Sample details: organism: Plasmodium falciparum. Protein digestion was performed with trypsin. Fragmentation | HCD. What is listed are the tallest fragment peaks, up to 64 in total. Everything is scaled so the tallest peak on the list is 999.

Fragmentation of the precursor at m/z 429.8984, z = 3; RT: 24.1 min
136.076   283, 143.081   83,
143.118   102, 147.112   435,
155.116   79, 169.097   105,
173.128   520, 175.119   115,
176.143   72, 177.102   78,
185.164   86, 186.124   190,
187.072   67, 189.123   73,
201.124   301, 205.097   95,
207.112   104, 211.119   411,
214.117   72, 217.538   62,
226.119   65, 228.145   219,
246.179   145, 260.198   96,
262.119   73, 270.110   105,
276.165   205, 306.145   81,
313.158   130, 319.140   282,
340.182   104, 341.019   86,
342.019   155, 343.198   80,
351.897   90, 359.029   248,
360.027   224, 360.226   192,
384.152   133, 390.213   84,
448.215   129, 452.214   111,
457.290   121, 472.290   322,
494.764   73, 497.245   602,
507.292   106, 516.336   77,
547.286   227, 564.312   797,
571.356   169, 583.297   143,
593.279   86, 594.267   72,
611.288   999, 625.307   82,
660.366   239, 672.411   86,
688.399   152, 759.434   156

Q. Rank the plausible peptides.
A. ARPGDNIGFNVK
ID confidence: 99%
Other possibilities: none

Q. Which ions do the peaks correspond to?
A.
147.112 y1
177.102 int GF-CO
186.124 int NV-CO
205.097 int GF
211.119 b2-NH3
214.117 int NV
228.145 b2
246.179 y2
262.119 int FN
270.110 int PGD
306.145 b6++
319.140 int GFN
343.198 y3-NH3
360.226 y3
384.152 int PGDN
497.245 b5
507.292 y4
547.286 y5-NH3
564.312 y5
583.297 a6
593.279 b6-H2O
594.267 b6-NH3
611.288 b6
660.366 y6-NH3

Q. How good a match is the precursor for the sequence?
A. Against the calculated m/z of 429.8983, the error is +0.2 ppm.

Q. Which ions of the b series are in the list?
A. b2, b5 and b6.

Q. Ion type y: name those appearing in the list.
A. y1, y2, y3, y4 and y5.